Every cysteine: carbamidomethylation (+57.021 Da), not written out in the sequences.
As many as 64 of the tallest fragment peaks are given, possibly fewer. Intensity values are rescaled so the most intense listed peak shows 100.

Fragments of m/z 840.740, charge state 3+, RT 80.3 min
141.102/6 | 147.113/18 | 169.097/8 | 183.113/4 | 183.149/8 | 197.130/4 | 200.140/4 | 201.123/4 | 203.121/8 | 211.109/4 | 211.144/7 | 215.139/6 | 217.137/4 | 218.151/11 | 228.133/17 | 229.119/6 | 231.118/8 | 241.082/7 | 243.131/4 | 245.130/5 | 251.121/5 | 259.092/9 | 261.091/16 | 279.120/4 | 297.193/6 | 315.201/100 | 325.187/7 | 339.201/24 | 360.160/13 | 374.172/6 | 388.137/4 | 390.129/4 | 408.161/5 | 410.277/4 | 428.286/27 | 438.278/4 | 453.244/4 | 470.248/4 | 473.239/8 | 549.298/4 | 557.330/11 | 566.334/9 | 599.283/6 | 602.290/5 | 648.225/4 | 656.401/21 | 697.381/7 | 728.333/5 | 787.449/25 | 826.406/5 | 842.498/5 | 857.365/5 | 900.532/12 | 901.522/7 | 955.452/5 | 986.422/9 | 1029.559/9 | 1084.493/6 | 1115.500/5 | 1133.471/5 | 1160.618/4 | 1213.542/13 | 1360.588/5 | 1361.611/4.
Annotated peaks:
- internal PA-CO, 141.102
- y1, 147.113
- internal PA, 169.097
- internal PL-CO, 183.149
- a2, 200.140
- y2-NH3, 201.123
- internal MV-CO, 203.121
- b2-NH3, 211.109
- internal PL, 211.144
- internal IM-CO, 217.137
- y2, 218.151
- b2, 228.133
- internal VE, 229.119
- internal MV, 231.118
- internal EE-H2O, 241.082
- internal IM, 245.130
- internal EE, 259.092
- internal ME, 261.091
- a3, 297.193
- y3, 315.201
- b3, 325.187
- internal PLQ, 339.201
- internal MVE, 360.160
- internal MEI, 374.172
- internal EEE, 388.137
- internal EFM, 408.161
- y4-H2O, 410.277
- y4, 428.286
- b4, 438.278
- internal NPLQ, 453.244
- b5-NH3, 549.298
- y5, 557.330
- b5, 566.334
- internal PLQME, 599.283
- y6, 656.401
- b6, 697.381
- internal PLQMEE, 728.333
- y7, 787.449
- b7, 826.406
- y8, 900.532
- b8, 955.452
- y9, 1029.559
- b9, 1084.493
- y10, 1160.618
- b10, 1213.542
- b11, 1360.588
Best match: INPLQMEEEEFMEIMVEIPAK
Estimated probability: 99%
Formula: C111H178N24O36S3
Monoisotopic mass: 2519.1998 Da
Intensity explained: 85%
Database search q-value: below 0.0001
Order not shown by the fragments: I1-N2

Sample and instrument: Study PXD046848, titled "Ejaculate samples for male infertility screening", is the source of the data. Organism of origin: Homo sapiens. Sample details: material: whole ejaculate; clinical group: healthy normozoospermic fertile. Proteins were proteolysed with trypsin. The spectra were recorded on Q Exactive HF.